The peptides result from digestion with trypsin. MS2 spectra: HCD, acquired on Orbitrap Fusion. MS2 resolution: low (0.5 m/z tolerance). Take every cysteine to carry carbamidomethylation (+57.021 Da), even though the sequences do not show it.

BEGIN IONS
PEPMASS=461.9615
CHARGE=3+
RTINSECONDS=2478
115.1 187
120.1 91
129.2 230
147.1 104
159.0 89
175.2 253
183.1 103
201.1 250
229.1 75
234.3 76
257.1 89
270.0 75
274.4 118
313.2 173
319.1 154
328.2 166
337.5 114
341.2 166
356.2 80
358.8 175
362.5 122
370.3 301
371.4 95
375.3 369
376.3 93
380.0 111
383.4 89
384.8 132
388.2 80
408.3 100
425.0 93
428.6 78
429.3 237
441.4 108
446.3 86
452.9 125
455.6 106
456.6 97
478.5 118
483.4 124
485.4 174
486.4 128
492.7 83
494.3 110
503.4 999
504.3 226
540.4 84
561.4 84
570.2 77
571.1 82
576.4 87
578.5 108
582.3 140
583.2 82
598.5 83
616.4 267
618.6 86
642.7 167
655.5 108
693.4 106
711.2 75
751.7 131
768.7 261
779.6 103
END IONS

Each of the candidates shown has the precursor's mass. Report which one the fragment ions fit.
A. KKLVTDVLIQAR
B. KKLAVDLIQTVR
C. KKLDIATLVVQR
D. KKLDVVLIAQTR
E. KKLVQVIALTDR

B
Compare the matched b and y ions: 5 for A, 14 for B, 6 for C, 6 for D and 5 for E.

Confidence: 0.99
Assignments:
  503.4 y4+
  375.3 y3+
  370.3 b3+
  616.4 y5+
  175.2 y1+
  129.2 b2++
  504.3 y4+ M+1
  384.8 b7++
  274.4 y2+
  441.4 b4+ or b8++
  655.5 b6+
  371.4 b3+ M+1
  376.3 y3+ M+1
  540.4 b5+
  229.1 a2+